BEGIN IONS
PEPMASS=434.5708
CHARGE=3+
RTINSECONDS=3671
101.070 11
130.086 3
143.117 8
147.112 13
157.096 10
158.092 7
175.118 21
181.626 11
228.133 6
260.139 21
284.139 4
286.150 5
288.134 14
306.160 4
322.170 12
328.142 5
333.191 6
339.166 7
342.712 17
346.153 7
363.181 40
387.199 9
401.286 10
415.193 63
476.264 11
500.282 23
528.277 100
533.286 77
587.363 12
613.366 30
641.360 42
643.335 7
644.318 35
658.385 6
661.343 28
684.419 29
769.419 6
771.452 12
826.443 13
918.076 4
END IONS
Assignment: REELLQGLGMR (near certain, 99%)
Calculated monoisotopic mass: 1300.6922 Da
Error: -1.2 ppm
Bond coverage: 9 of 10
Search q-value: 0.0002
Order not shown by the fragments: R1-E2
Assigned peaks: 101.070 is immonium Q, 158.092 is y1-17, 175.118 is y1, 228.133 is internal GLG, 286.150 is b2, 306.160 is y2, 346.153 is y3-17, 363.181 is y3, 387.199 is a3, 415.193 is b3, 476.264 is y4, 500.282 is a4, 528.277 is b4, 533.286 is y5, 613.366 is a5, 641.360 is b5, 644.318 is y6-17, 661.343 is y6, 769.419 is b6, 826.443 is b7

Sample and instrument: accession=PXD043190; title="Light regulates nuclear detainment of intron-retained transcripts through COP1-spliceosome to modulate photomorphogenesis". Sample: Arabidopsis thaliana. Experimental condition: genotype: DCS3 overexpression (HA tag); treatment: immunoprecipitation bait DCS3 (HA tag). Digestion: trypsin. Instrument and fragmentation method: Orbitrap Fusion, HCD.